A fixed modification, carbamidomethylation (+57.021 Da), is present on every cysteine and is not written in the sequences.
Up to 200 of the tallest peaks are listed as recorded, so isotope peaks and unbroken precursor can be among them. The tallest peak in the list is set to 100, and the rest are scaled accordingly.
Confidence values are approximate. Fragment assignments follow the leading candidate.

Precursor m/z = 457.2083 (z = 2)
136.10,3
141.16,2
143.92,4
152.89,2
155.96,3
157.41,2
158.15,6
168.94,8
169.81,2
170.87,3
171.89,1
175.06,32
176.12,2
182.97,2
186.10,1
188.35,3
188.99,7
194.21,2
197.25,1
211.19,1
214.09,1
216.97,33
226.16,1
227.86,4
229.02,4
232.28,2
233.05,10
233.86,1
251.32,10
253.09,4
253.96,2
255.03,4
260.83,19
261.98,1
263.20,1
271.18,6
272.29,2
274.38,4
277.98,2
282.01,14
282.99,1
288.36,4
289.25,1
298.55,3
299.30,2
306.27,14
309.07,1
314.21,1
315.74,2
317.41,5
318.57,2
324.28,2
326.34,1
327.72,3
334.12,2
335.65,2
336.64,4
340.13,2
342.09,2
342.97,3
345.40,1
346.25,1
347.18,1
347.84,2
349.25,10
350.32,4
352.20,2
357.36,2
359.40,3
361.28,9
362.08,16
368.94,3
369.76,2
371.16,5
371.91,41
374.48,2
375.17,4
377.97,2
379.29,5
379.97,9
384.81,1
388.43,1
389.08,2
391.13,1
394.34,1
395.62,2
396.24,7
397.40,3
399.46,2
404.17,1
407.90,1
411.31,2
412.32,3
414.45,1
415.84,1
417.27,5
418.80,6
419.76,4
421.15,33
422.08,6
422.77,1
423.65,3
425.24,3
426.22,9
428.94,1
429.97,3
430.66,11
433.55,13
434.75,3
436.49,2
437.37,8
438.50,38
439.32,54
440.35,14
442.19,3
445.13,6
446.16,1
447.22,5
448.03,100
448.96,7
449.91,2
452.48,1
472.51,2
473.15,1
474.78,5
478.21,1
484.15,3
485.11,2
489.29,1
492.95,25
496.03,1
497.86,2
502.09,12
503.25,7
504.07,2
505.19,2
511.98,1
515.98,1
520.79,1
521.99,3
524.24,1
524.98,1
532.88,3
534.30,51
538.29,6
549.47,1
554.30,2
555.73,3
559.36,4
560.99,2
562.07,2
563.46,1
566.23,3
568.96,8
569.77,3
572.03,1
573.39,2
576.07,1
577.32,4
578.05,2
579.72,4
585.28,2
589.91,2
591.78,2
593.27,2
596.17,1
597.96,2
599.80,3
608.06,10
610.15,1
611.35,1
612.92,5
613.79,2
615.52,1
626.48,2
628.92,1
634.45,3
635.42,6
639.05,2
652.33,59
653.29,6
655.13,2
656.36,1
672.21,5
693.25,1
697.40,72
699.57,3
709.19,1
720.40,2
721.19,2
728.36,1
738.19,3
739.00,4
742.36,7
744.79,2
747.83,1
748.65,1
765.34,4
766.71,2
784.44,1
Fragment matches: imm. Y 136.10 | y1 175.06 | a2 188.99 | b2 216.97 | y2 306.27 | y5^2 349.25 | b3-H2O 362.08 | b3 379.97 | y3 421.15 | y3 isotope 422.08 | precursor-H2O^2 448.03 | b4 492.95 | y4 534.30 | b5 608.06 | y5 697.40
Best hit: DTYLDMR
Est. probability: 98%
PTMs: none | Calculated mass: 912.4011 Da | Bonds covered: 5 of 6 | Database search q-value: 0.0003 | Taxon: Akkermansia muciniphila | Order not fixed by the main ion series: D1-T2

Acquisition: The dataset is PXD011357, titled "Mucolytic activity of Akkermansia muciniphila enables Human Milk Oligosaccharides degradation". The sample analysed here came from Akkermansia muciniphila ATCC BAA-835. Recorded for this sample: strain: Muc T (ATCC BAA-835); material: cells; genotype: wild type; medium: basal medium with 0.5% purified mucin; time: 15 h. Proteolysis was carried out with trypsin. Instrument and fragmentation method: LTQ Orbitrap, CID. Fragment m/z values are accurate only to about 0.5.